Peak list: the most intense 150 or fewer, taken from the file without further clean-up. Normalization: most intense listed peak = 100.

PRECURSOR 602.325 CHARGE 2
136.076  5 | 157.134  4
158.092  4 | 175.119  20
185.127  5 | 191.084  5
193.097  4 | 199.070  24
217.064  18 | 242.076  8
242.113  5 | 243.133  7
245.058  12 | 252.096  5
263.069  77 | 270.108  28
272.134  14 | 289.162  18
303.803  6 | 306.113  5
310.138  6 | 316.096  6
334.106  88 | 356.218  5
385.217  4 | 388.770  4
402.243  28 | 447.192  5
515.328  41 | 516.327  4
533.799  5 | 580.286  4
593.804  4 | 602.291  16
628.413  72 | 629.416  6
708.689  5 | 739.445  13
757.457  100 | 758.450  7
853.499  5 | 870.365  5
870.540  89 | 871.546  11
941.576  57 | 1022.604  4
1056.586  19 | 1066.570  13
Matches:
  M[Oxidation]DALELLINR, secure
Modified residues: oxidation on M1 | Formula: C51H90N14O17S | Matched intensity: 83% | Cleavages seen: 8 of 9 | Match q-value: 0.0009 | Protein match: Putative NAD(P)H nitroreductase YdjA (ydjA, P0ACY2) | Position in protein: 1-10 | Residues whose order the peaks leave open: M1-D2
Fragment matches: internal AL-CO 157.134, y1-NH3 158.092, y1 175.119, internal AL 185.127, b2-CH4SO 199.070, internal LE 243.133, b2-H2O 245.058, b2 263.069, b3-CH4SO 270.108, y2-NH3 272.134, y2 289.162, a3 306.113, b3-H2O 316.096, b3 334.106, internal LEL 356.218, y3-NH3 385.217, y3 402.243, b4 447.192, y4 515.328, y4 13C 516.327, precursor-NH3^2 593.804, y5 628.413, y5 13C 629.416, y6-H2O 739.445, y6 757.457, y7 870.540, y7 13C 871.546, y8 941.576

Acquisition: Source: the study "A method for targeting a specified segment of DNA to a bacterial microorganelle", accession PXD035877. In terms of species, the sample is from Escherichia coli. Conditions of this sample: strain: JW0336 (Keio collection, lacI deletion); material: affinity-purified Pdu microcompartments; treatment: L-arabinose induction; dose: 0.4% L-arabinose; time: 1 h induction; medium: M9 minimal medium with 0.2% glucose; extract: SDS-PAGE gel band tryptic digest; method: nanoLC C18, solariX XR FT-ICR, HCD MS/MS. Protease used: trypsin. Fragment ions were generated by HCD.